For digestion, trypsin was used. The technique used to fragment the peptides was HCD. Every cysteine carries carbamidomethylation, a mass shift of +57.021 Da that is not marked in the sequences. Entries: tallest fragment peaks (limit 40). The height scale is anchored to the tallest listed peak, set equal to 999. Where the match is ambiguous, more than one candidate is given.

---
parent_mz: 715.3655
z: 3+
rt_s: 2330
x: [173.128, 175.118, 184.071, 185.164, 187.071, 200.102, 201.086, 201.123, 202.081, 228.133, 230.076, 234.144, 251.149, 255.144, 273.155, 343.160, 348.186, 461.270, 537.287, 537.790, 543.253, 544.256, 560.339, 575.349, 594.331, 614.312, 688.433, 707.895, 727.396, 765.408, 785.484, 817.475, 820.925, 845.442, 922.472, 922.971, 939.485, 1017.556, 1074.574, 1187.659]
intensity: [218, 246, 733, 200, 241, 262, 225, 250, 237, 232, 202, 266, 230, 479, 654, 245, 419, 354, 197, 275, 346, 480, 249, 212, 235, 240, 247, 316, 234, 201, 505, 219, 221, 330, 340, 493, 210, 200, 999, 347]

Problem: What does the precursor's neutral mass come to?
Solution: First m/z − 1.00728, then × 3: 2143.075 Da.

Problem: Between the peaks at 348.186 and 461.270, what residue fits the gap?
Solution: For a gap of 113.084, the match is leucine or isoleucine (L/I), with residue mass 113.084.

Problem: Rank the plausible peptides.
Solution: {"GSGVGEQDGGLIGAEEKVINSK": 0.99}

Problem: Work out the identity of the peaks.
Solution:
184.071  b3-H2O
187.071  internal GE
201.086  internal AE
202.081  b3
228.133  internal IN
230.076  internal DGG
234.144  y2
343.160  internal GVGE
348.186  y3
461.270  y4
537.790  y10^2+
560.339  y5
594.331  y11^2+
688.433  y6
707.895  y14^2+
765.408  y15^2+
817.475  y7
820.925  y16-NH3^2+
922.472  y18^2+
922.971  y18^2+ isotope
1017.556  y9
1074.574  y10
1187.659  y11